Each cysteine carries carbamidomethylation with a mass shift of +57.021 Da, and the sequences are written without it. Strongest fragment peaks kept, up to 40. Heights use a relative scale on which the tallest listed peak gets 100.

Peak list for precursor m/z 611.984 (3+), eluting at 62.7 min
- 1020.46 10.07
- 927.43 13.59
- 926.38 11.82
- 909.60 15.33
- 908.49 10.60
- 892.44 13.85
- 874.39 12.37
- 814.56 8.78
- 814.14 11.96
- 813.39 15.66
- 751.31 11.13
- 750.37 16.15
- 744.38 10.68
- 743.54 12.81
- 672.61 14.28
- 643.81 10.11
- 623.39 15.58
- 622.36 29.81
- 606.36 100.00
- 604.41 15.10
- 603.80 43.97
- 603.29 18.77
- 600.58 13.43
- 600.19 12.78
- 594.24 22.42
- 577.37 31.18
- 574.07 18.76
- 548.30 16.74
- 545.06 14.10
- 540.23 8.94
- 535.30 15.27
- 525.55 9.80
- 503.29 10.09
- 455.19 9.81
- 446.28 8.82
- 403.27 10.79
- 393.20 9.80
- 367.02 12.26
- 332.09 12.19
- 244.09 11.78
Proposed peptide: DSFNHVILGTQSYKPK
Match confidence: 90%
Formula: C83H128N22O25
Calculated mass: 1832.9421 Da
Matched intensity: 36%
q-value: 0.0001
From protein: Eukaryotic translation initiation factor 3 subunit D (AB1Y20_009702, A0AB34K1L3)
Residues: 478-493
Organism: Prymnesium parvum
Precursor neutral mass: 1832.930 Da
Residues the ladder does not order: D1-I7, G9-T10, Y13-K14, P15-K16
Explained peaks: 606.36 [parent-H2O 3+]; 622.36 [y5]; 750.37 [y6]; 813.39 [b7]; 623.39 [y5 13C]; 535.30 [y4]; 332.09 [b3-H2O]; 926.38 [b8]; 244.09 [y2]; 908.49 [y8]

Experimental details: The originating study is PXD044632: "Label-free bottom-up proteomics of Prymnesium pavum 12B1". Sampled organism(s): Prymnesium parvum. Sample conditions: strain: 12B1; material: lyophilized cell pellet; extract: tryptic peptides (urea/SDS lysate). For digestion, trypsin was used. Acquisition details: instrument Orbitrap Fusion, fragmentation CID. Fragment masses are of low resolution, good to about 0.5 m/z.